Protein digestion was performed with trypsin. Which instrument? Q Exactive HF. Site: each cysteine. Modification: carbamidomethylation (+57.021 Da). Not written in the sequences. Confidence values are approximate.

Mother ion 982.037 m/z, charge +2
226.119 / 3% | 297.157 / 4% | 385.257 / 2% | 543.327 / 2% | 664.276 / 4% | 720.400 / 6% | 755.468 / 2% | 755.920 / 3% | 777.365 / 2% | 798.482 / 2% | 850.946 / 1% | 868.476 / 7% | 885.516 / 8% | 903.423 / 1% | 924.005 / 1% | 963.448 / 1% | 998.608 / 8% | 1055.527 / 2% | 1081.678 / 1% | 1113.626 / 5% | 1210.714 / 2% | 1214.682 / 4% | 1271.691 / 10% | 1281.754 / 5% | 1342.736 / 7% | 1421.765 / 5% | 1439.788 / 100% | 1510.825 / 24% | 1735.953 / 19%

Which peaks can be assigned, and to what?
385.257: y3 +PLR; 798.482: y8; 885.516: y9 +S; 998.608: y10 +I; 1113.626: y11 +D; 1214.682: y12 +T; 1271.691: y13 +G; 1342.736: y14 +A; 1439.788: y15 +P; 720.400: y15++; 1510.825: y16 +A; 755.920: y16++; 1735.953: y18 +PQ; 868.476: y18++; 1421.765: y15-H2O; 924.005: y19-NH3++; 226.119: internal QP; 297.157: internal PQA

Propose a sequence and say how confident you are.
VQPQAPAGTDISGGSVLPLR (prob. 99%)

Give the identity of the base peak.
The peak at m/z 1439.788 is the ion y15, which here means the last 15 residues (PAGTDISGGSVLPLR), charge 1+.

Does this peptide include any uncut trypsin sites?
No missed sites.

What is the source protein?
Golgi to ER traffic protein 4 homolog (BN1205_070760, B9QLV4, Toxoplasma gondii), residues 5 to 24.

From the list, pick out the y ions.
y3, y8, y9, y10, y11, y12, y13, y14, y15, y16 and y18.